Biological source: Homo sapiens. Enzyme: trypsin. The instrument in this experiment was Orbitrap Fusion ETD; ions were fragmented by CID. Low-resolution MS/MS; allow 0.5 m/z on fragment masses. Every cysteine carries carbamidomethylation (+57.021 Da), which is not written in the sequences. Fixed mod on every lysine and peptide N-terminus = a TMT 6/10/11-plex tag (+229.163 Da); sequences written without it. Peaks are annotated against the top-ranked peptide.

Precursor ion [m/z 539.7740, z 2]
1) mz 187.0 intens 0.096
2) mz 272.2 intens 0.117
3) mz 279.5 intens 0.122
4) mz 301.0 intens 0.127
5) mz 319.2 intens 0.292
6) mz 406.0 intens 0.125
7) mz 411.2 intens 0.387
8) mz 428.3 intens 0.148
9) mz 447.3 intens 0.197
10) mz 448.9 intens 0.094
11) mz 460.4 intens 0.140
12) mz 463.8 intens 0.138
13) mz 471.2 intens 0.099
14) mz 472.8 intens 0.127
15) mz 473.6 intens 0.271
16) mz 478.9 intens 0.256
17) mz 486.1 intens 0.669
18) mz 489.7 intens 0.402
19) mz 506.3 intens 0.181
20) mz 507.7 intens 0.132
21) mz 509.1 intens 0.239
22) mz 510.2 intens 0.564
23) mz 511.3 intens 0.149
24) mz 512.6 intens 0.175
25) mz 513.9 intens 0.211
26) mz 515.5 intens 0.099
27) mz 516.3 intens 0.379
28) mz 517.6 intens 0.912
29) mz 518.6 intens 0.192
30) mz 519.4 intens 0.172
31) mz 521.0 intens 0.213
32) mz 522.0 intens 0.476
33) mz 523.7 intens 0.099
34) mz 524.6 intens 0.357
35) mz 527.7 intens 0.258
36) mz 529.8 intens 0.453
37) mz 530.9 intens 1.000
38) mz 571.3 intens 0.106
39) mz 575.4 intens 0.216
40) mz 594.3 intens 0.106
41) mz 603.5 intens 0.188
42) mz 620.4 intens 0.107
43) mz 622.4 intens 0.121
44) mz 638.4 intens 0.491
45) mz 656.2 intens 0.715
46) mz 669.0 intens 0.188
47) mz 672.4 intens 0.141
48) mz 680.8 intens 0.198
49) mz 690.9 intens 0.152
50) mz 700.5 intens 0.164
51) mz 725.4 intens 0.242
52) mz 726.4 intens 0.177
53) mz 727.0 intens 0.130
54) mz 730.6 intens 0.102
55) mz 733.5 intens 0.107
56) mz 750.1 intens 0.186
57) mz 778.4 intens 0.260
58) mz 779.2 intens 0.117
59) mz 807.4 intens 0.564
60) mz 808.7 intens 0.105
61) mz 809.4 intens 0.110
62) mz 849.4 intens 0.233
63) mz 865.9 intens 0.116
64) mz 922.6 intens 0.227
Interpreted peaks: none
Rank 1: not identified
Precursor neutral mass: 1077.533 Da